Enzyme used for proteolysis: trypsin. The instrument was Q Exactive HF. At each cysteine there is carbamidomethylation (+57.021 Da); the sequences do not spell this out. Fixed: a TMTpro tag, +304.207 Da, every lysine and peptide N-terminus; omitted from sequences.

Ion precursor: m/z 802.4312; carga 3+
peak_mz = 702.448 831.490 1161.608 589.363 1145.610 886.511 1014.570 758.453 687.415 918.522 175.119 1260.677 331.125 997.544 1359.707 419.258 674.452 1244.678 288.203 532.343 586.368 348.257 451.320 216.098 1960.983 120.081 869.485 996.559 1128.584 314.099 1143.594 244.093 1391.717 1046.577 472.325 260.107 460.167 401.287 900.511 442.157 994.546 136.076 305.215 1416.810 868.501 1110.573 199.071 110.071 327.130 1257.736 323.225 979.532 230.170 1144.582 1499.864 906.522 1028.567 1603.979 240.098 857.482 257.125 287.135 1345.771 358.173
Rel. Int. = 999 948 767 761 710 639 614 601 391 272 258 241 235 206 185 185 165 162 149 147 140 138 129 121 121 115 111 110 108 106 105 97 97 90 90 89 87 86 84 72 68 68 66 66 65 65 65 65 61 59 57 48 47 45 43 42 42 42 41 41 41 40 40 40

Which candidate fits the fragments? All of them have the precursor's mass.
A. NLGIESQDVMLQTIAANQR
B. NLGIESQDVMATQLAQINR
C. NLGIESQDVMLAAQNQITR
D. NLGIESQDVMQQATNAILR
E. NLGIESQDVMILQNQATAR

Best fit: D

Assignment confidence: very strong
Fragment assignments:
175.119 y1
216.098 int(SQ)
244.093 int(QD)
257.125 int(QQ)
260.107 int(MQ)
287.135 int(ATN)
288.203 y2
305.215 cleaved tag
331.125 int(SQD)
358.173 int(ATNA)
401.287 y3
419.258 b1
460.167 int(ESQD)
472.325 y4
532.343 b2
586.368 y5
589.363 b3
674.452 a4
687.415 y6
702.448 b4
758.453 y7
831.490 b5
868.501 y8-H2O
869.485 y8-NH3
886.511 y8
900.511 b6-H2O
918.522 b6
996.559 y9-H2O
997.544 y9-NH3
1014.570 y9
1028.567 b7-H2O
1046.577 b7
1128.584 y10-NH3
1143.594 b8-H2O
1144.582 b8-NH3
1145.610 y10
1161.608 b8
1244.678 y11
1260.677 b9
1359.707 y12
1391.717 b10